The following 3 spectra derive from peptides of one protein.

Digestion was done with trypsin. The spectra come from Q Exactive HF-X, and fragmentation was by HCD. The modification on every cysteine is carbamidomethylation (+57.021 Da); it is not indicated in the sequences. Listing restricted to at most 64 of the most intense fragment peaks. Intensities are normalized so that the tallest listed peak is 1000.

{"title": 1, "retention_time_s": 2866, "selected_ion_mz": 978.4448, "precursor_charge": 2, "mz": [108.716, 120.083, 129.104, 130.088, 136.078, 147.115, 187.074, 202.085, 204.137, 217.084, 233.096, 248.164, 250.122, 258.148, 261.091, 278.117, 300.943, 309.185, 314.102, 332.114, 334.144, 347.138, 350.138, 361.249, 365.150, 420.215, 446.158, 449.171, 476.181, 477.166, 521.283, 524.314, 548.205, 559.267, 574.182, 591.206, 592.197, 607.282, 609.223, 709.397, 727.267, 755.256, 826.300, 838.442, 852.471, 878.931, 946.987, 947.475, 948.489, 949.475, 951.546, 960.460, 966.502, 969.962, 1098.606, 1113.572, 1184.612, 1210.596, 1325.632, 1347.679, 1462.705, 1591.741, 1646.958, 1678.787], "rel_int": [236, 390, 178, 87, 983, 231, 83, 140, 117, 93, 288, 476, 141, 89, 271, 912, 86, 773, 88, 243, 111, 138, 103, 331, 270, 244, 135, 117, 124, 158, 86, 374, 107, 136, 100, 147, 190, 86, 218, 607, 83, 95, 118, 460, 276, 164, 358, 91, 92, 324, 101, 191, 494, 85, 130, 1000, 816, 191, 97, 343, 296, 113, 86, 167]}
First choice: YNSEDYAFQEGQYLTK
Assignment confidence: 0.90
Annotation: 147.115 = y(1), 248.164 = y(2), 361.249 = y(3), 524.314 = y(4), 709.397 = y(6), 838.442 = y(7), 966.502 = y(8), 1113.572 = y(9), 1184.612 = y(10), 1347.679 = y(11), 1462.705 = y(12), 1591.741 = y(13), 1678.787 = y(14), 278.117 = b(2), 365.150 = b(3), 609.223 = b(5), 129.104 = y(1)-H2O, 130.088 = y(1)-NH3, 948.489 = y(8)-H2O, 949.475 = y(8)-NH3, 261.091 = b(2)-NH3, 347.138 = b(3)-H2O, 476.181 = b(4)-H2O, 477.166 = b(4)-NH3, 592.197 = b(5)-NH3, 755.256 = b(6)-NH3, 826.300 = b(7)-NH3, 250.122 = a(2), 187.074 = EG internal, 202.085 = NS internal, 217.084 = SE internal, 314.102 = SED-H2O internal, 332.114 = SED internal, 350.138 = DYA internal, 446.158 = NSED internal, 120.083 = immonium F, 136.078 = immonium Y

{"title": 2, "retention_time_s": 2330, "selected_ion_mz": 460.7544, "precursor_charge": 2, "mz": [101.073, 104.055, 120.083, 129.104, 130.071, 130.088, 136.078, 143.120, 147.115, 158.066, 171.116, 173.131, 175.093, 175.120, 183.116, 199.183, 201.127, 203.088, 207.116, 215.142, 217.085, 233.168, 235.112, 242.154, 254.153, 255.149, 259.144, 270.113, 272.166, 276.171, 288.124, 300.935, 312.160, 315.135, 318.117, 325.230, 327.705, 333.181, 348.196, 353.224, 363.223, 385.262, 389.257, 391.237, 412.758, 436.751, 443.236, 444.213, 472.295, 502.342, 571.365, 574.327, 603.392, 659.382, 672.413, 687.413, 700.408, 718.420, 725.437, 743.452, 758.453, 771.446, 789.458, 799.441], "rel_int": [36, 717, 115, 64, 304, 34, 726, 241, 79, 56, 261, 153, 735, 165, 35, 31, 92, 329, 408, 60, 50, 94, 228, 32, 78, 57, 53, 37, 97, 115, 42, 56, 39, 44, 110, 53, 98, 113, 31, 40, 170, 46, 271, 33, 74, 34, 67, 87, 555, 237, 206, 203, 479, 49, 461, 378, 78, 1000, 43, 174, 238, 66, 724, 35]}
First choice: MADTLITR
Assignment confidence: 0.99
Annotation: 175.120 = y(1), 276.171 = y(2), 389.257 = y(3), 502.342 = y(4), 603.392 = y(5), 718.420 = y(6), 789.458 = y(7), 203.088 = b(2), 318.117 = b(3), 259.144 = y(2)-NH3, 700.408 = y(6)-H2O, 771.446 = y(7)-H2O, 175.093 = a(2), 215.142 = TL internal, 217.085 = DT internal, 270.113 = ADT-H2O internal, 288.124 = ADT internal, 104.055 = immonium M

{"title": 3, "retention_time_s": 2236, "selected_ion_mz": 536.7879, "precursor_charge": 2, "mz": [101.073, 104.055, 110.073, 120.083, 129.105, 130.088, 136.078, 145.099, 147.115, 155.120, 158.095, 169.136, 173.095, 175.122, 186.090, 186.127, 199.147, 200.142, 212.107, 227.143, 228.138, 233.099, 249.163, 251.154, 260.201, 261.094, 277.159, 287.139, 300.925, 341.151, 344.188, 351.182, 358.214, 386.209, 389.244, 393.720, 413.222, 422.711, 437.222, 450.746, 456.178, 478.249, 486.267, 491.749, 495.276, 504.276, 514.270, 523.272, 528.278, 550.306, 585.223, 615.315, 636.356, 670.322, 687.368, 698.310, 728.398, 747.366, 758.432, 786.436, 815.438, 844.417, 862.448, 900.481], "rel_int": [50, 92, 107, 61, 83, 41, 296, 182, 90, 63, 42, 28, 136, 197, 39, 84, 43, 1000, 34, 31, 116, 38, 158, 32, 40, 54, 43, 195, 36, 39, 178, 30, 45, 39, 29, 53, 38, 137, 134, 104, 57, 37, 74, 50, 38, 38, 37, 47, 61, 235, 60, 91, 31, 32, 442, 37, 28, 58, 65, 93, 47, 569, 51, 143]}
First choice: TANVHIFDR
Assignment confidence: 0.99
Annotation: 175.122 = y(1), 437.222 = y(3), 550.306 = y(4), 687.368 = y(5), 344.188 = y(5)++, 786.436 = y(6), 393.720 = y(6)++, 900.481 = y(7), 450.746 = y(7)++, 486.267 = y(8)++, 173.095 = b(2), 287.139 = b(3), 386.209 = b(4), 523.272 = b(5), 636.356 = b(6), 158.095 = y(1)-NH3, 145.099 = a(2), 358.214 = a(4), 495.276 = a(5), 528.278 = precursor-NH3++, 351.182 = NVH internal, 110.073 = immonium H, 120.083 = immonium F

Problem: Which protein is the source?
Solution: Putative lipoprotein (yerH, A0A1D2KNC1, Brochothrix thermosphacta).

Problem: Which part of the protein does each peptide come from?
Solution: YNSEDYAFQEGQYLTK (92-107), MADTLITR (210-217), TANVHIFDR (379-387).

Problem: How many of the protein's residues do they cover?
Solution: 33/387 residues (9%).